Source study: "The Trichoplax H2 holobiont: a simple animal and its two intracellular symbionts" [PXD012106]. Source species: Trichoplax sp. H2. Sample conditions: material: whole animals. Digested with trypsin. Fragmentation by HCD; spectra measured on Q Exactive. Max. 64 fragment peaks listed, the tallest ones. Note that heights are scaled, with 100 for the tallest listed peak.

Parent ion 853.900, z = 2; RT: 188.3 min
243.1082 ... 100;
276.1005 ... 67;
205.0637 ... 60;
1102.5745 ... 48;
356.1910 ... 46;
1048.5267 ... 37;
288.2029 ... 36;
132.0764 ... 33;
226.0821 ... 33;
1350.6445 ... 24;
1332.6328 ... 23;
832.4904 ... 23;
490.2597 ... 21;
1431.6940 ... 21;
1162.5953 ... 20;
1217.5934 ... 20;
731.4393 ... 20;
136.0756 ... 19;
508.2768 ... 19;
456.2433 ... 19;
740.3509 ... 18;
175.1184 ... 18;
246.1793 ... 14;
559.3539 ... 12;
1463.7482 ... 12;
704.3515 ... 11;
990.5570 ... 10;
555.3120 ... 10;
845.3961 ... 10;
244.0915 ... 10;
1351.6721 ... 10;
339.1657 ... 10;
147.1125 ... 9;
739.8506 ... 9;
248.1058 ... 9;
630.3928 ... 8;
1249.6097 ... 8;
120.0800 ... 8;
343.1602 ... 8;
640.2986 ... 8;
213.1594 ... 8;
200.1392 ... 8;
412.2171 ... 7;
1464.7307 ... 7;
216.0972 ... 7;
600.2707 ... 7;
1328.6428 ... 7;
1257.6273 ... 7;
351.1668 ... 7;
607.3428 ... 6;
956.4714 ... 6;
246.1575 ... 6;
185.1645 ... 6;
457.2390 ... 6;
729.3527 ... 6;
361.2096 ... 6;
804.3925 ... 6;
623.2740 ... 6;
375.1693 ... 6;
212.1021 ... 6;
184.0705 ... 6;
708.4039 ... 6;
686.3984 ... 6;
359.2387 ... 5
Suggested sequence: M[+15.9949]GAVDDPTTVVDSDLR
Assignment confidence: 99%
Modified residues: oxidation on M1
Formula: C69H115N19O29S
Calculated mass: 1705.7829 Da
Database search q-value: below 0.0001
Protein: Glucose-methanol-choline oxidoreductase N-terminal domain-containing protein (TRIADDRAFT_53208, B3RNL5)
Matched peaks: y1 (175.1184) | b2 (205.0637) | b3-CH4SO (212.1021) | a3 (248.1058) | b3 (276.1005) | y2 (288.2029) | internal-GAVD (343.1602) | b4 (375.1693) | y4 (490.2597) | y6 (704.3515) | y10 (1102.5745) | y11 (1217.5934) | y12 (1332.6328) | y13 (1431.6940)